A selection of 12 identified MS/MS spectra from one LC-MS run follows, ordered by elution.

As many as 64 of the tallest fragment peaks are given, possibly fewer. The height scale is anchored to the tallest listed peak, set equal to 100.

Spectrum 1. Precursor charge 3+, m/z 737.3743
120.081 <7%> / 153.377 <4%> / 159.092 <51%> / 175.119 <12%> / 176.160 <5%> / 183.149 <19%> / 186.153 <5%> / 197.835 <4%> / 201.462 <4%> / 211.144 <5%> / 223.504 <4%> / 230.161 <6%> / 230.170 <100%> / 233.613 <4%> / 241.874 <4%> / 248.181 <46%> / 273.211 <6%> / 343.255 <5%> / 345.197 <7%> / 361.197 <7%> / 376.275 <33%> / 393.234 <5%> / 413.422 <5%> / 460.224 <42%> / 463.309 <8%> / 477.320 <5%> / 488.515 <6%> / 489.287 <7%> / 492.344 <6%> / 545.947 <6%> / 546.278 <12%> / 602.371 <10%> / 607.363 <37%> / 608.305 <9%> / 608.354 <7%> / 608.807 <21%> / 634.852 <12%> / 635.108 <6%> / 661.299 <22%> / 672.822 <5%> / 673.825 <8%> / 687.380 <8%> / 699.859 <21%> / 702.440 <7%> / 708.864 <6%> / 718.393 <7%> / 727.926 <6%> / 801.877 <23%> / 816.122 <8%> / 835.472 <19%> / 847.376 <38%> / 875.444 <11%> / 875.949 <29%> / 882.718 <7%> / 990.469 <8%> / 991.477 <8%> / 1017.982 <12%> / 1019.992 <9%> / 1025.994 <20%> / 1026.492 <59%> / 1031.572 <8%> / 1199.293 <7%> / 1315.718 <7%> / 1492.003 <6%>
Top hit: [TMT6plex]-DDSNWWQGRVEGSSK[TMT6plex] with an M+1 precursor
Chance of being right: 99%
Labelled peaks: 230.170 is intact tag, 159.092 is immonium W, 460.224 is b2, 847.376 is b5, 607.363 is y4, 376.275 is y1, 875.949 is y13++ isotope, 801.877 is b11++, 661.299 is b4, 835.472 is y6, 875.444 is y13++, 463.309 is y2, 1031.572 is y8-NH3, 345.197 is b1, 718.393 is y5-H2O

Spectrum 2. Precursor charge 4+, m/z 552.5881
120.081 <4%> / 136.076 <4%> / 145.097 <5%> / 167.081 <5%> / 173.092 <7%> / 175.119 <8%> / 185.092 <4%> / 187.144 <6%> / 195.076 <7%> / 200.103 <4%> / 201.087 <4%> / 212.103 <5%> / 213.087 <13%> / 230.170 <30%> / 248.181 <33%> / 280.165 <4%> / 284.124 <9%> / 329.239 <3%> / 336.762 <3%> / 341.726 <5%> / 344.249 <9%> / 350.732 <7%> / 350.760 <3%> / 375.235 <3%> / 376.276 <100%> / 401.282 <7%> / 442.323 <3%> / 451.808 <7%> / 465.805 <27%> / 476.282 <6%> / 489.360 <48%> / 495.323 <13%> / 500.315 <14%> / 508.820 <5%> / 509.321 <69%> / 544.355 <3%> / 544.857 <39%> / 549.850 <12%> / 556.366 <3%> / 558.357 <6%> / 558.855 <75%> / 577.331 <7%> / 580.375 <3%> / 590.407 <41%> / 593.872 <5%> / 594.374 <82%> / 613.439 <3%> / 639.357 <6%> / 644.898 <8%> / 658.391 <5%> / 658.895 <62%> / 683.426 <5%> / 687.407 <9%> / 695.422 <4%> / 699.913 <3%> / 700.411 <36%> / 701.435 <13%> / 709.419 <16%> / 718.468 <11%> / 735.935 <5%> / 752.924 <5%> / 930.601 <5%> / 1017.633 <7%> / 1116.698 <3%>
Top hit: [TMT6plex]-K[TMT6plex]ITESVAETAQTIK[TMT6plex] with an M+1 precursor
Chance of being right: 99%
Labelled peaks: 376.276 is y1, 594.374 is b7++, 558.855 is b6++, 509.321 is b5++, 658.895 is b8++, 489.360 is y2, 590.407 is y3, 700.411 is b9-H2O++, 230.170 is intact tag, 465.805 is b4++, 709.419 is b9++, 500.315 is b5-H2O++, 701.435 is y4-NH3, 549.850 is b6-H2O++, 718.468 is y4, 173.092 is internal TA, 350.732 is y4-H2O++, 401.282 is b3++, 1017.633 is b5, 145.097 is internal TA-CO, 735.935 is b10-H2O++, 930.601 is b4, 201.087 is internal AE, 200.103 is internal AQ, 350.760 is b2++, 1116.698 is b6

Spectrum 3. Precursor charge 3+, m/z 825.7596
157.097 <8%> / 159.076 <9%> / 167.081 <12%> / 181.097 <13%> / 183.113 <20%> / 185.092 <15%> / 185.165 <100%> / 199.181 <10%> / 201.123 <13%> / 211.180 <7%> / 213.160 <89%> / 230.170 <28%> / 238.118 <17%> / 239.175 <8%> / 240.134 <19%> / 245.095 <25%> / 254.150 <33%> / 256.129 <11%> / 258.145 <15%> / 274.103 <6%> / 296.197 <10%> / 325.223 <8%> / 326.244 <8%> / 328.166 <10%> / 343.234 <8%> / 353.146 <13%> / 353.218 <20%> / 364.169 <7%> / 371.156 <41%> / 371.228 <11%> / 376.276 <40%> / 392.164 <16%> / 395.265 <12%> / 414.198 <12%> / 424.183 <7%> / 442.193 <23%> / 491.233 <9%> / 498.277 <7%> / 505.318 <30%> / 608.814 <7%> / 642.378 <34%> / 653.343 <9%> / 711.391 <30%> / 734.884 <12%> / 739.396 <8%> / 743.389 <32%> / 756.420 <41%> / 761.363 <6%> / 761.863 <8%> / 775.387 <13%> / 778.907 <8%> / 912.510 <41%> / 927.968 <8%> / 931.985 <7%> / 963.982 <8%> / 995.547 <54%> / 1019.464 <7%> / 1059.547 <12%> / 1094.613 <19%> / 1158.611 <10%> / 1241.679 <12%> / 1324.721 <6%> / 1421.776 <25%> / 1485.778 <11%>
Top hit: [TMT6plex]-ISAPSADAPMFVM[Oxidation]GVNHEK[TMT6plex]
Chance of being right: 90%
Labelled peaks: 995.547 is y7-CH4SO, 912.510 is y6, 756.420 is y4, 376.276 is y1, 642.378 is y3, 505.318 is y2, 230.170 is intact tag, 1094.613 is y8-CH4SO, 1059.547 is y7, 1241.679 is y9-CH4SO, 1158.611 is y8, 653.343 is y9++, 739.396 is y4-NH3

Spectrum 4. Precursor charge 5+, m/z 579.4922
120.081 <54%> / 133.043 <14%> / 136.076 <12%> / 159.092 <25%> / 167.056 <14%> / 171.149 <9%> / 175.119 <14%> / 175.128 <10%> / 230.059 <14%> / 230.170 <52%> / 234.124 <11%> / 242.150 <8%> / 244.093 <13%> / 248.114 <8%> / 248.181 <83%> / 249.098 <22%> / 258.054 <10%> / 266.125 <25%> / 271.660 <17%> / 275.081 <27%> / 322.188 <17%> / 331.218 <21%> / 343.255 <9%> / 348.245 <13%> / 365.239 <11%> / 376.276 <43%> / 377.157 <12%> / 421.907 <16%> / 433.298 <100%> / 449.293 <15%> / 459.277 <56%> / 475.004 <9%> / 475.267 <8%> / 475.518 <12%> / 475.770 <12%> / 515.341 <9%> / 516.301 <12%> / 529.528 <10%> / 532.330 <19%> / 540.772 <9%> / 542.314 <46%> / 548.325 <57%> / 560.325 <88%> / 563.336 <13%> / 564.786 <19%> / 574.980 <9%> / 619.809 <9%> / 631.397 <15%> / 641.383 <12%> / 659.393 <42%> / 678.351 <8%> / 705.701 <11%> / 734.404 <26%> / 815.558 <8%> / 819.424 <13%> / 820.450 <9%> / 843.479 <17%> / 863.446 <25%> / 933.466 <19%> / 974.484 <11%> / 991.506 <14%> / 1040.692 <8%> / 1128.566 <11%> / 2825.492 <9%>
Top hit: [TMT6plex]-TQTVC[Carbamidomethyl]NFTDGALVQHQEWDGK[TMT6plex] with an M+1 precursor
Chance of being right: 99%
Labelled peaks: 433.298 is y2, 560.325 is b3, 548.325 is y3, 459.277 is b2, 120.081 is immonium F, 230.170 is intact tag, 542.314 is b3-H2O, 376.276 is y1, 659.393 is b4, 275.081 is internal C[Carbamidomethyl]N, 734.404 is y4, 863.446 is y5, 266.125 is internal QH, 159.092 is immonium W, 331.218 is b1, 933.466 is b6, 564.786 is y7++, 532.330 is a3, 631.397 is a4, 991.506 is y6, 133.043 is immonium C(cam), 244.093 is internal DGA, 819.424 is b5, 641.383 is b4-H2O, 974.484 is y6-NH3, 1128.566 is y7, 619.809 is y8-H2O++, 242.150 is internal GAL, 678.351 is y9++

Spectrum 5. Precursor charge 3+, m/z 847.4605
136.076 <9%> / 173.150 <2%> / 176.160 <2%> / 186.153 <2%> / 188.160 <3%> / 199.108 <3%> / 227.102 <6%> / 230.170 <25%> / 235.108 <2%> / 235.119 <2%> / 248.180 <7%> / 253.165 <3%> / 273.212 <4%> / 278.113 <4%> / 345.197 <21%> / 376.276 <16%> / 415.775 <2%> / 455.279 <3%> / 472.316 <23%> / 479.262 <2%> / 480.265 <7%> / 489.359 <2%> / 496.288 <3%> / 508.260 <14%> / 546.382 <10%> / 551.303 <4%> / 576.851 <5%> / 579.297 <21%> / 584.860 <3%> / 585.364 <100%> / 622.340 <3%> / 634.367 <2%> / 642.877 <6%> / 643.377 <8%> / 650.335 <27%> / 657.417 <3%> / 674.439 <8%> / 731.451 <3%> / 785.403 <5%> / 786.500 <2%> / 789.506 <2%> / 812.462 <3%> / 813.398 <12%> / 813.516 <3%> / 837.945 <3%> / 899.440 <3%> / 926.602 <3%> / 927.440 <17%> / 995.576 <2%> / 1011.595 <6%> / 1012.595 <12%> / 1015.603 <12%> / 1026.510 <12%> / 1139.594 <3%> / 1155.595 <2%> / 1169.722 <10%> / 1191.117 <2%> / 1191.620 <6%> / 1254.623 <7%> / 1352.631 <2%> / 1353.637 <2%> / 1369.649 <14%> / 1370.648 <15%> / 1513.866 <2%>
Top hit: [TMT6plex]-DYAAYNVLDDPELRQGIK[TMT6plex] with an M+2 precursor
Chance of being right: 99%
Labelled peaks: 585.364 is y8++, 650.335 is b4, 230.170 is intact tag, 472.316 is y6++, 345.197 is b1, 579.297 is b3, 927.440 is b6, 376.276 is y1, 1370.648 is b10 isotope, 508.260 is b2, 1369.649 is b10, 1026.510 is b7, 813.398 is b5, 546.382 is y3, 1169.722 is y8, 136.076 is immonium Y, 674.439 is y4, 643.377 is y9++ isotope, 480.265 is a2, 1254.623 is b9, 642.877 is y9++, 227.102 is internal PE, 576.851 is y8-NH3++, 785.403 is a5, 278.113 is internal YN, 551.303 is a3, 1139.594 is b8, 813.516 is y5-NH3, 899.440 is a6, 926.602 is y6-NH3, 657.417 is y4-NH3, 496.288 is internal PELR, 622.340 is a4, 199.108 is internal PE-CO, 235.108 is internal YA, 634.367 is y9-NH3++, 1353.637 is b10-NH3 isotope, 415.775 is y5++, 489.359 is y2, 1352.631 is b10-NH3

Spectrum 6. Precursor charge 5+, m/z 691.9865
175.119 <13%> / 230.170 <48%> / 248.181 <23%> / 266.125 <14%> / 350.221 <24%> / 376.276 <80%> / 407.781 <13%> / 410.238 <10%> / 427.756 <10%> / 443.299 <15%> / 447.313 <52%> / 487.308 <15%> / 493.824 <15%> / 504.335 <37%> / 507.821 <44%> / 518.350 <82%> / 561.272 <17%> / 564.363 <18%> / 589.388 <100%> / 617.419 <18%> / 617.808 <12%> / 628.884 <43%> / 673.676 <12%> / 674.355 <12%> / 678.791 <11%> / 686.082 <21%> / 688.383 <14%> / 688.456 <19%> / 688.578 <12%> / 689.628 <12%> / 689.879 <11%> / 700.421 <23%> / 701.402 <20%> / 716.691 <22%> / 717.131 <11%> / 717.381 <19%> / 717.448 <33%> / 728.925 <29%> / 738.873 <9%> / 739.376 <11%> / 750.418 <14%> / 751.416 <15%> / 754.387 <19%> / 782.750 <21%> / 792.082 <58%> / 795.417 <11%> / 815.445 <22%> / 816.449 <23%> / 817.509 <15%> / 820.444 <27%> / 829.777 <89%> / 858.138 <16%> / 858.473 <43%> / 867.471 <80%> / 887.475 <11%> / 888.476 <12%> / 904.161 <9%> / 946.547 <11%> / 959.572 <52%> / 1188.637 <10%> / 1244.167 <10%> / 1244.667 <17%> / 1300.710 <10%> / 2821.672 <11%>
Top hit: [TMT6plex]-DSEITSTRDELLSARDEILLLHQAAAK[TMT6plex] with an M+2 precursor
Chance of being right: 99%
Labelled peaks: 589.388 is y4, 829.777 is b20+++, 518.350 is y3, 376.276 is y1, 867.471 is b21+++, 792.082 is b19+++, 447.313 is y2, 230.170 is intact tag, 717.448 is y5, 700.421 is y5-NH3, 716.691 is b17+++, 754.387 is b18+++, 1244.667 is b20++ isotope, 561.272 is b3, 266.125 is internal HQ, 673.676 is b16+++, 674.355 is b4, 617.808 is b9++, 739.376 is b11++ isotope, 795.417 is b12++, 1300.710 is b21++, 427.756 is y6++, 1244.167 is b20++, 738.873 is b11++

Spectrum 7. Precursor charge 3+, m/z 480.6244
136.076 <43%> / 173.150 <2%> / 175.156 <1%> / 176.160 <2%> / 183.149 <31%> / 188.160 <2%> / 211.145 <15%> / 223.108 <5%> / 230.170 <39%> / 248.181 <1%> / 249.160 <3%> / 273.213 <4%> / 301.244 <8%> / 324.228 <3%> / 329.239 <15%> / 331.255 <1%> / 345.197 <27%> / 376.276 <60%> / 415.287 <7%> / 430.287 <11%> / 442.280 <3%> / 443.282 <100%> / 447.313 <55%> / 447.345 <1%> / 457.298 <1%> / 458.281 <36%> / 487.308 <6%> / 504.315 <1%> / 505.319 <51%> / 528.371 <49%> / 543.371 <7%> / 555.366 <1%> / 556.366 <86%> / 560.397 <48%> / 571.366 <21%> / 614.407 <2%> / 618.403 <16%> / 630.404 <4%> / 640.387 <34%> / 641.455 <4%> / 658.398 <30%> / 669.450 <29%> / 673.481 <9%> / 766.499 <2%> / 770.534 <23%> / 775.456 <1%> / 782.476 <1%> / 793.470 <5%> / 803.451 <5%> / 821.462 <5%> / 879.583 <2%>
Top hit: [TMT6plex]-DLISYLEK[TMT6plex] with an M+1 precursor
Chance of being right: 85%
Other candidates: [TMT6plex]-DILSYLEK[TMT6plex] with an M+1 precursor (10%)
The sequence fits with Ile and with Leu.
Labelled peaks, assuming the first: 376.276 is y1, 505.319 is y2, 136.076 is immonium Y, 230.170 is intact tag, 458.281 is b2, 640.387 is b4-H2O, 658.398 is b4, 345.197 is b1, 571.366 is b3, 618.403 is y3, 430.287 is a2, 543.371 is a3, 487.308 is y2-H2O, 803.451 is b5-H2O, 793.470 is a5, 821.462 is b5, 630.404 is a4

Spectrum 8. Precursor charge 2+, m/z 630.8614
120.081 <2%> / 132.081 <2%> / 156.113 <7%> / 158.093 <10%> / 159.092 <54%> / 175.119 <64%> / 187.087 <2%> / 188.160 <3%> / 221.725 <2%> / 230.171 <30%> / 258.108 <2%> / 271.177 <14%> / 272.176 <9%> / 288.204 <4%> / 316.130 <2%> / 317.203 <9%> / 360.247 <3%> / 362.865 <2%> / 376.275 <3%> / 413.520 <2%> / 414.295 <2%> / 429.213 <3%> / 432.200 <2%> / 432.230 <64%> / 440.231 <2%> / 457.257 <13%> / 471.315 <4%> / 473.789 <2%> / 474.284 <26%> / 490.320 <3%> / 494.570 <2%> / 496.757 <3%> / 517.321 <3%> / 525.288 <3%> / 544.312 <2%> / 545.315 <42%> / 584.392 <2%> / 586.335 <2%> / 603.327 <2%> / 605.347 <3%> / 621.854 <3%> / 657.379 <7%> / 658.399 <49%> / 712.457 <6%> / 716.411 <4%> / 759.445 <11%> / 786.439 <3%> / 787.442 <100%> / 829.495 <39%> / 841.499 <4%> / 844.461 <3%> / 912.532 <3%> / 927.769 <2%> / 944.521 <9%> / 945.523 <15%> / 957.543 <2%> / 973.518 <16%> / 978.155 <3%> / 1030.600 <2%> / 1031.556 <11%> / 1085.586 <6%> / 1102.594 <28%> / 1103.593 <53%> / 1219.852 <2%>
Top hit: [TMT6plex]-SDLLEWIR
Chance of being right: 99%
Labelled peaks: 787.442 is b5, 175.119 is y1, 432.230 is b2, 159.092 is immonium W, 658.399 is b4, 545.315 is b3, 829.495 is y6, 230.171 is intact tag, 474.284 is y3, 973.518 is b6, 945.523 is a6, 271.177 is y2-NH3, 457.257 is y3-NH3, 759.445 is a5, 158.093 is y1-NH3, 317.203 is b1, 944.521 is y7, 288.204 is y2, 716.411 is y5, 621.854 is prec-H2O++, 429.213 is internal LEW, 517.321 is a3, 603.327 is y4, 316.130 is internal EW

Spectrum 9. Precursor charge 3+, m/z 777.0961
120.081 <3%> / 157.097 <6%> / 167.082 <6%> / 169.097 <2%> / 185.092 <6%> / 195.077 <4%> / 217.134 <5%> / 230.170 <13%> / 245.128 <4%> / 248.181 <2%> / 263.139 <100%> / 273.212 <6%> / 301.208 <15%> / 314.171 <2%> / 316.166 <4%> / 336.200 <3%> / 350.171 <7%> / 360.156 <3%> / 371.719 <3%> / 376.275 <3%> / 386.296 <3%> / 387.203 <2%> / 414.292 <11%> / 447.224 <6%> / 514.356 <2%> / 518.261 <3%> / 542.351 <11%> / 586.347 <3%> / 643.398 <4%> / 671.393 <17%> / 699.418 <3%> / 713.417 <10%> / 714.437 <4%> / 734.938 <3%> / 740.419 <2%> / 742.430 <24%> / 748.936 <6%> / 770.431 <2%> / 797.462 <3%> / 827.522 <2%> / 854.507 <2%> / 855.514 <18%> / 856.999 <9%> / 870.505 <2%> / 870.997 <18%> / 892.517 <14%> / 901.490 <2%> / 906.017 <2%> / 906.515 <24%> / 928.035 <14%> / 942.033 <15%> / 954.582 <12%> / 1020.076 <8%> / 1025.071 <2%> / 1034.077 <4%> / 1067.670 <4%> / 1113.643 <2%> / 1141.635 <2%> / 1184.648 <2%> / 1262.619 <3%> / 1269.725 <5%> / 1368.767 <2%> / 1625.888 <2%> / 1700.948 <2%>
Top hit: [TMT6plex]-ALQEALVLSDRAPFAAPSPF
Chance of being right: 99%
Labelled peaks: 263.139 is y2, 906.515 is b15++, 742.430 is b5, 855.514 is b6, 870.997 is b14++, 671.393 is b4, 942.033 is b16++, 301.208 is b1, 230.170 is intact tag, 954.582 is b7, 414.292 is b2, 542.351 is b3, 713.417 is b11++, 350.171 is y3, 157.097 is internal PS-CO, 167.082 is internal PS-H2O, 748.936 is b12++, 273.212 is a1, 447.224 is y4, 185.092 is internal PS, 1269.725 is b10, 245.128 is y2-H2O, 316.166 is internal APF, 1067.670 is b8, 1034.077 is b18++, 643.398 is a4, 714.437 is a5, 1262.619 is y12, 386.296 is a2, 518.261 is y5, 797.462 is b13++, 120.081 is immonium F, 169.097 is internal AP, 387.203 is internal APFA, 827.522 is a6, 514.356 is a3, 740.419 is b12-NH3++, 314.171 is internal EAL, 1025.071 is b18-H2O++

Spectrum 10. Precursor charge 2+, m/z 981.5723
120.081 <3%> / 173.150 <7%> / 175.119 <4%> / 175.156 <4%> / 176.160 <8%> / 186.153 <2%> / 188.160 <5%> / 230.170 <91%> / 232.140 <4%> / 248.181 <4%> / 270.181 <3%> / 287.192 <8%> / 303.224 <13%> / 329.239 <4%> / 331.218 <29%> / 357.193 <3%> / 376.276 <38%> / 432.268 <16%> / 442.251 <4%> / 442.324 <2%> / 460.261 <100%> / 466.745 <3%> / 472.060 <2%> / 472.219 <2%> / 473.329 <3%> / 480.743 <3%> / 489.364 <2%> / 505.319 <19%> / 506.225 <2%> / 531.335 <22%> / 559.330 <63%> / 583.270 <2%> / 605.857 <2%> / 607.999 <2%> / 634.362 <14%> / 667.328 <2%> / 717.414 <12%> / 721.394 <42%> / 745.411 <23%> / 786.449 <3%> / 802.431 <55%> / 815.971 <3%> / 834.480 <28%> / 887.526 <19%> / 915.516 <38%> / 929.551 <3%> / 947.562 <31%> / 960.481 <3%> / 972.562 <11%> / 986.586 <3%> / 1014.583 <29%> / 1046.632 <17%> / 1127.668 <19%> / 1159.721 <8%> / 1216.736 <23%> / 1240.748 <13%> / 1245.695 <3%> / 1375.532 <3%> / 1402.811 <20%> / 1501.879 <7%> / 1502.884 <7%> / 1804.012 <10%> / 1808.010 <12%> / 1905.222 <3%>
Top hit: [TMT6plex]-TEVWGLVLLSEEK[TMT6plex] with an M+1 precursor
Chance of being right: 99%
Labelled peaks: 460.261 is b2, 230.170 is intact tag, 559.330 is b3, 802.431 is b5, 721.394 is y4, 376.276 is y1, 915.516 is b6, 947.562 is y6, 331.218 is b1, 1014.583 is b7, 834.480 is y5, 745.411 is b4, 1216.736 is y9, 531.335 is a3, 1402.811 is y10, 887.526 is a6, 505.319 is y2, 1127.668 is b8, 1046.632 is y7, 432.268 is a2, 634.362 is y3, 303.224 is a1, 1240.748 is b9, 717.414 is a4, 972.562 is prec-NH3++, 1159.721 is y8, 1502.884 is y11 isotope, 1501.879 is y11, 442.251 is b2-H2O, 357.193 is internal WGL, 929.551 is y6-H2O, 815.971 is y12++, 270.181 is internal GLV, 986.586 is a7, 472.219 is internal EVWG

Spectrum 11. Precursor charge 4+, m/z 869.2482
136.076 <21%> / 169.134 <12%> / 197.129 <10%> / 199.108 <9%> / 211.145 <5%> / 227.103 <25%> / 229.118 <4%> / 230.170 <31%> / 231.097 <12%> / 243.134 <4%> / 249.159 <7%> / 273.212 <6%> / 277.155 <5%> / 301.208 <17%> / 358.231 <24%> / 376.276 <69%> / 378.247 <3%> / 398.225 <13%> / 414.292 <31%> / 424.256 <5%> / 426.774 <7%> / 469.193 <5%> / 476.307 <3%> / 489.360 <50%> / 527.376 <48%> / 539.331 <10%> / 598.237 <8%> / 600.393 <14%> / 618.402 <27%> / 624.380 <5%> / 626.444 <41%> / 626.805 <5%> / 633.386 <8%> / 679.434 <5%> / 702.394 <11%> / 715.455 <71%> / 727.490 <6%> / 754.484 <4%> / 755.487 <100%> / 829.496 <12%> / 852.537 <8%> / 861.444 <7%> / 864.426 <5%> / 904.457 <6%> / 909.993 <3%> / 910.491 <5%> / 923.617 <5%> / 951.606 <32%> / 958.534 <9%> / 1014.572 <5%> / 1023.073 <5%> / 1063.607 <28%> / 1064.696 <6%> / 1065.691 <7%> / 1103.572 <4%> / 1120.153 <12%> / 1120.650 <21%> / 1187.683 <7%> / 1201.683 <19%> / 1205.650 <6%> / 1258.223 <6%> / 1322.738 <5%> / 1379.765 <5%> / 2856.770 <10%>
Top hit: [TMT6plex]-ALLVEPVINSYLLAERDLYLENPEIK[TMT6plex] with an M+1 precursor
Chance of being right: 99%
Labelled peaks: 755.487 is b5, 715.455 is y4, 376.276 is y1, 489.360 is y2, 527.376 is b3, 626.444 is b4, 951.606 is b7, 230.170 is intact tag, 414.292 is b2, 1063.607 is b17++, 618.402 is y3, 227.103 is internal EP, 358.231 is y4++, 1120.650 is b18++ isotope, 136.076 is immonium Y, 1201.683 is b19++, 301.208 is b1, 600.393 is y3-H2O, 829.496 is y5, 1120.153 is b18++, 169.134 is internal PV-CO, 197.129 is internal PV, 199.108 is internal EP-CO, 958.534 is y6, 852.537 is b6, 1065.691 is b8 isotope, 249.159 is internal YL-CO, 727.490 is a5, 1064.696 is b8, 1258.223 is b20++, 273.212 is a1, 1014.572 is y15-NH3++, 277.155 is internal YL, 424.256 is internal PVIN, 1023.073 is y15++, 1379.765 is b22++, 910.491 is y13++ isotope, 923.617 is a7, 1322.738 is b21++, 243.134 is internal LE, 229.118 is internal VE, 909.993 is y13++

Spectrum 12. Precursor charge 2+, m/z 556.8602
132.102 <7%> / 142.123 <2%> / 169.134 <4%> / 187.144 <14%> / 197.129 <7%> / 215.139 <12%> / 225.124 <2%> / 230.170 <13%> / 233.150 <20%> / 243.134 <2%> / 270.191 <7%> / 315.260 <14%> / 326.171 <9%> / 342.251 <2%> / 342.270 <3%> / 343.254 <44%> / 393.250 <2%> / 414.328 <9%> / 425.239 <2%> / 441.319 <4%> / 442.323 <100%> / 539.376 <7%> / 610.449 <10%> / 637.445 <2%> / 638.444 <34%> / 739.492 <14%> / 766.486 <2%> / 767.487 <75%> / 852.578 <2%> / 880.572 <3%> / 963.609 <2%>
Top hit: [TMT6plex]-IVPVEITI
Chance of being right: 99%
Labelled peaks: 442.323 is b2, 767.487 is b5, 343.254 is b1, 638.444 is b4, 233.150 is y2, 315.260 is a1, 739.492 is a5, 230.170 is intact tag, 215.139 is y2-H2O, 610.449 is a4, 326.171 is internal PVE, 414.328 is a2, 197.129 is internal VP, 132.102 is y1, 539.376 is b3, 169.134 is internal VP-CO, 880.572 is b6, 425.239 is internal VPVE, 852.578 is a6, 225.124 is internal EI-H2O, 243.134 is internal EI, 963.609 is b7-H2O

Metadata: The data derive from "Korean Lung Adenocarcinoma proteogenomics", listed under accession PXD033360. Source organism: Homo sapiens. Sample conditions: material: lung tissue; clinical group: never-smoker lung adenocarcinoma without EGFR or ALK alteration; extract: tryptic peptides, high-pH reversed-phase fraction, global proteome; fraction: 9. Enzyme: trypsin. Fragmentation by HCD; spectra measured on Q Exactive.